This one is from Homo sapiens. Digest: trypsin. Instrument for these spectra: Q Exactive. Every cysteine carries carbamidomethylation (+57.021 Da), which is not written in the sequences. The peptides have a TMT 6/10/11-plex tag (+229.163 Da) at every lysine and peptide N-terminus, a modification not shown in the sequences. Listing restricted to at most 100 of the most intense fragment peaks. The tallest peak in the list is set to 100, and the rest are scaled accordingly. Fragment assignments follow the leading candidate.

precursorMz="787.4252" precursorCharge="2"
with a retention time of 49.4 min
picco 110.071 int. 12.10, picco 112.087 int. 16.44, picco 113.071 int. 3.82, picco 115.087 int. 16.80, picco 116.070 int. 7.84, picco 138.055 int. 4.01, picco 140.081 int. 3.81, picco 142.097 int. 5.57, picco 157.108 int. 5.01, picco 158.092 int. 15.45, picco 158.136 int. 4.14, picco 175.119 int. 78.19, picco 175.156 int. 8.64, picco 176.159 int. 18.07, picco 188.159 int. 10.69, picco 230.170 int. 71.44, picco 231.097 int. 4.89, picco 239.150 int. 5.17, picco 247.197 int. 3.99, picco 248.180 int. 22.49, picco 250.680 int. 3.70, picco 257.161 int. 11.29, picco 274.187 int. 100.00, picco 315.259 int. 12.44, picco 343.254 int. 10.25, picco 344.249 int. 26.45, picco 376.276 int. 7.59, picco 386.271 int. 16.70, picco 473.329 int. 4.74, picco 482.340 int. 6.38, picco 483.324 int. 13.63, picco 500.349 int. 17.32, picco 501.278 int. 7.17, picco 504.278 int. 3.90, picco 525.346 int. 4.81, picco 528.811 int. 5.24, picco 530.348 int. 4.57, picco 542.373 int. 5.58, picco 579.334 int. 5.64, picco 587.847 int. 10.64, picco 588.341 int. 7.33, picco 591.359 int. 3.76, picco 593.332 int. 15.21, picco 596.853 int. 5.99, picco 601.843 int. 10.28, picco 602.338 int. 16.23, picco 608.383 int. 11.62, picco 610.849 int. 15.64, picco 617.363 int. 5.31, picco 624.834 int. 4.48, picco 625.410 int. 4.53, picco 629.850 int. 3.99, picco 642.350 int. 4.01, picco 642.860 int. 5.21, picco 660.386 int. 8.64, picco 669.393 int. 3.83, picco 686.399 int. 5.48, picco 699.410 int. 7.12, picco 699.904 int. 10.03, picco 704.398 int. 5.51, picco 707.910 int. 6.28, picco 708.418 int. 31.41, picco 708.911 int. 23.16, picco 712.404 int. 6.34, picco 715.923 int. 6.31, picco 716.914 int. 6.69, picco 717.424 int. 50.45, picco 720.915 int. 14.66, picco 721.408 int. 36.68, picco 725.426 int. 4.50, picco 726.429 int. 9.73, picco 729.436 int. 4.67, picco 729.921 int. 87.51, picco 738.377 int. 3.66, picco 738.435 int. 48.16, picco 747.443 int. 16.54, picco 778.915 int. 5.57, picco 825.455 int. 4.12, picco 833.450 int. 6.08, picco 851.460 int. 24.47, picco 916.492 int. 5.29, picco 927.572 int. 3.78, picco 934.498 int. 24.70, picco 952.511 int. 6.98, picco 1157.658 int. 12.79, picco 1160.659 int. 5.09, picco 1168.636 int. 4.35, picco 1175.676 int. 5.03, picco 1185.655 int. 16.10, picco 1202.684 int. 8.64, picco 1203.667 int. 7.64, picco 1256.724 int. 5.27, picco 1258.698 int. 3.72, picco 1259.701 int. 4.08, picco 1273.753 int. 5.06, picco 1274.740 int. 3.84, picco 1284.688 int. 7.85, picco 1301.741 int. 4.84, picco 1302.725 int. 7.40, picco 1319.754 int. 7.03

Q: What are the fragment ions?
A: 112.087 [Imm-R-NH3], 157.108 [y1-H2O], 158.092 [y1-NH3], 175.119 [y1], 230.170 [tag ion], 257.161 [y2-NH3], 274.187 [y2], 386.271 [b1], 504.278 [y4], 525.346 [b2-NH3], 542.373 [b2], 601.843 [b8-H3PO4++], 617.363 [y5], 625.410 [b3-H3PO4], 704.398 [y6], 738.435 [p-H3PO4++], 778.915 [p-NH3++], 833.450 [y7-H2O], 851.460 [y7], 934.498 [y8-H3PO4], 1202.684 [b8-H3PO4]

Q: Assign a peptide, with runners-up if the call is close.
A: RRT(+79.97)FSLTEVR
How sure: fairly confident, 95%
Competing matches: none in contention

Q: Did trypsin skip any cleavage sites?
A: The sequence shows 2: after R1 and R2.

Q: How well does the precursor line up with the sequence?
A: The mass error is +1.2 ppm, as the calculated m/z is 787.4243.

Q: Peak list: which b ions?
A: b1 and b2.